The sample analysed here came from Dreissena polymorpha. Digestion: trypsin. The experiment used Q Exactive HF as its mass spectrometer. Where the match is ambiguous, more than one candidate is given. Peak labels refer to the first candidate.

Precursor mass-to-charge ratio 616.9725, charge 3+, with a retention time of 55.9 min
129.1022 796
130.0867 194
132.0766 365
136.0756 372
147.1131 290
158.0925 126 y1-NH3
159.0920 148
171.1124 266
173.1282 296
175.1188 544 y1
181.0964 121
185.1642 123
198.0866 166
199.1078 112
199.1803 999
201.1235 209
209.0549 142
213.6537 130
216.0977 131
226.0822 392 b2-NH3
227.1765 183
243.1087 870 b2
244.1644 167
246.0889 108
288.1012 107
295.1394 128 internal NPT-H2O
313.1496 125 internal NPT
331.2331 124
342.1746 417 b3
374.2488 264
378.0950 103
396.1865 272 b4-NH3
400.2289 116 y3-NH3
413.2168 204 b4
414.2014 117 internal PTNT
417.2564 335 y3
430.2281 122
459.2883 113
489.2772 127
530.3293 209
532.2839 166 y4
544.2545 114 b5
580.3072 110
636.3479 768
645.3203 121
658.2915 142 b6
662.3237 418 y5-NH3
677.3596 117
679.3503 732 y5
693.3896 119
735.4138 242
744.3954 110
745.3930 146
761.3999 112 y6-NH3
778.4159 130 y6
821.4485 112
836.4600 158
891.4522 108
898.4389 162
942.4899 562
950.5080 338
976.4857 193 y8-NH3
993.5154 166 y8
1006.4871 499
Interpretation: NQVAMNPTNTVFDAK(+43.01)R
Probability: 90%
Runners-up: none
PTMs: carbamylation on K15 | Elemental formula: C77H125N25O26S | Matched intensity: 36% | Backbone bonds with an ion: 11 of 15 | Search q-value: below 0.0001 | Source protein: Heat shock protein 70 (DPMN_076441, A0A9D3YM93) | Protein's organism: Dreissena polymorpha | Neutral mass: 1847.896 Da | Residues the ladder does not order: N1-Q2, P7-T8, N9-T10, A14-K15